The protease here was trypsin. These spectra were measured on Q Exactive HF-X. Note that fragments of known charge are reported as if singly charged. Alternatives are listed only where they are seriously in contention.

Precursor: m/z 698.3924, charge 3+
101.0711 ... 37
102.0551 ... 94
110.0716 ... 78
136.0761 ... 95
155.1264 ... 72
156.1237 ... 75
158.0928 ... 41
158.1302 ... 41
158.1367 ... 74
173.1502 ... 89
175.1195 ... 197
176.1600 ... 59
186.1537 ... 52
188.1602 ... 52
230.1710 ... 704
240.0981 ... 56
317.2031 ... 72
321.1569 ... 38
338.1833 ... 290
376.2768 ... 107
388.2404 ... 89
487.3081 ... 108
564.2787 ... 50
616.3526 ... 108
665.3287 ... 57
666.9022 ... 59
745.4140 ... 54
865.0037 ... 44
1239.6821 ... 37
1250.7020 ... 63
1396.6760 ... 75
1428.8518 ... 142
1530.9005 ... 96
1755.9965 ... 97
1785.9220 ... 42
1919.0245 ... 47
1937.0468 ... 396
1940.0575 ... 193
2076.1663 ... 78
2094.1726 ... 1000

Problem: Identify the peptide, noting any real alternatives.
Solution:
  (tmt)-SAVEQVVK(tmt)ETPEYR | 99%

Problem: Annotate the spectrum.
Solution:
- tag ion, 230.17
- y(2), 338.18
- y(1), 175.12
- b(9), 1428.85
- b(3), 487.31
- b(4), 616.35
- b(12), 1756.00
- immonium Y, 136.08
- immonium E, 102.06
- b(2), 388.24
- b(1), 317.20
- y(8), 1250.70
- y(5), 665.33
- y(4), 564.28
- y(1)-NH3, 158.09
- y(2)-NH3, 321.16
- immonium Q, 101.07